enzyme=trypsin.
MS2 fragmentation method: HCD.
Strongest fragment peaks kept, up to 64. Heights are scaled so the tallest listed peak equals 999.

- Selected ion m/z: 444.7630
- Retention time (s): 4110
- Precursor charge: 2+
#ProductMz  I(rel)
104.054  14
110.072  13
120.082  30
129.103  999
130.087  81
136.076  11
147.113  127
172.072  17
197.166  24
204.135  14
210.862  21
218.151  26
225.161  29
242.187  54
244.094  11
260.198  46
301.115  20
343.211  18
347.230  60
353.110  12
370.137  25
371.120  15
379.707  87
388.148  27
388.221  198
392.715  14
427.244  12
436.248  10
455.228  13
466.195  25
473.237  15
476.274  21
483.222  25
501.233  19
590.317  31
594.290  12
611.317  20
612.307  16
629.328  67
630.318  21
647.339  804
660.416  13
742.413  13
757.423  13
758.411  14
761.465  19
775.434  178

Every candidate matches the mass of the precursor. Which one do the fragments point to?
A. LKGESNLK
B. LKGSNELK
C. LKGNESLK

The answer is LKGNESLK, option C. Counting the matched b and y ions gives 9 for A, 9 for B and 11 for C.

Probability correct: 0.99
Matched peaks: 129.103 -> y1-H2O; 647.339 -> y6; 388.221 -> y7 2+; 775.434 -> y7; 147.113 -> y1; 379.707 -> y7-NH3 2+; 130.087 -> y1-NH3; 629.328 -> b6; 347.230 -> y3; 242.187 -> b2; 260.198 -> y2; 590.317 -> y5; 225.161 -> b2-NH3; 388.148 -> internal GNES; 476.274 -> y4; 630.318 -> y6-NH3; 301.115 -> internal GNE; 611.317 -> b6-H2O; 172.072 -> internal GN; 612.307 -> b6-NH3; 758.411 -> y7-NH3; 742.413 -> b7; 757.423 -> y7-H2O; 244.094 -> internal NE; 436.248 -> parent-NH3 2+